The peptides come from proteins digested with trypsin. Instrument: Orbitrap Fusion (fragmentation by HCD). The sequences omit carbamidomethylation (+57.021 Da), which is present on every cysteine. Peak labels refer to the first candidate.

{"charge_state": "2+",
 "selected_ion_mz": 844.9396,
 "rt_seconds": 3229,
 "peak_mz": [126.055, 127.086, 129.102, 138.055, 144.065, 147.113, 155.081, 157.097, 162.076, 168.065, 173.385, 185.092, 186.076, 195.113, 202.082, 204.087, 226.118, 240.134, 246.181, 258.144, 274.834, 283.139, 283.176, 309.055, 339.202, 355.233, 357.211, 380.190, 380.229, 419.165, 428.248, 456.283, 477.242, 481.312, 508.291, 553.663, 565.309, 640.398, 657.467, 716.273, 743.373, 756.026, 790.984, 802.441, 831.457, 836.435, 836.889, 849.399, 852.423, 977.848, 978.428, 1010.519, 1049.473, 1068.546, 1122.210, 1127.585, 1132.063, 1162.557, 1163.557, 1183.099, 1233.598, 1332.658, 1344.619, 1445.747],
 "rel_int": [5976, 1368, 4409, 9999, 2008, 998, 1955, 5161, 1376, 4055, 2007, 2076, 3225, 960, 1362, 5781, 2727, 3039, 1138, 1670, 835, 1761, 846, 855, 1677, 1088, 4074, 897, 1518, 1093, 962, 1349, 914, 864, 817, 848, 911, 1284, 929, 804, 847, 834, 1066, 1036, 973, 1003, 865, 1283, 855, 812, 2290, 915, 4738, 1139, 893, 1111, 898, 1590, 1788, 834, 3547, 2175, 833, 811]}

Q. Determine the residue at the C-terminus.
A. Lysine, K.

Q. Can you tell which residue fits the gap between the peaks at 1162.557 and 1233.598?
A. The residue matching the gap of 71.041 is alanine (A), residue mass 71.037.

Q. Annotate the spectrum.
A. 147.11 is y1+; 246.18 is y2+; 849.40 is y8+; 978.43 is y9+; 1049.47 is y10+; 1162.56 is y11+; 1233.60 is y12+; 1332.66 is y13+; 258.14 is b2+; 357.21 is b3+; 456.28 is b4+; 640.40 is b6+; 129.10 is y1-H2O+; 240.13 is b2-H2O+; 339.20 is b3-H2O+; 836.44 is parent-NH3++; 355.23 is int(VALA); 1163.56 is y11+ M+1

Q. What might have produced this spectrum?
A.
1) EKVVALAESTDNADVK (99%)

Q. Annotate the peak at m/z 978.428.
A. m/z 978.428, ion y9+, the last 9 residues (ESTDNADVK), charge 1+.

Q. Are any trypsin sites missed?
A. It contains 1, located after K2.

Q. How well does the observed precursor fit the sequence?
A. The theoretical value, m/z 844.9387, yields a relative error of +1.1 ppm.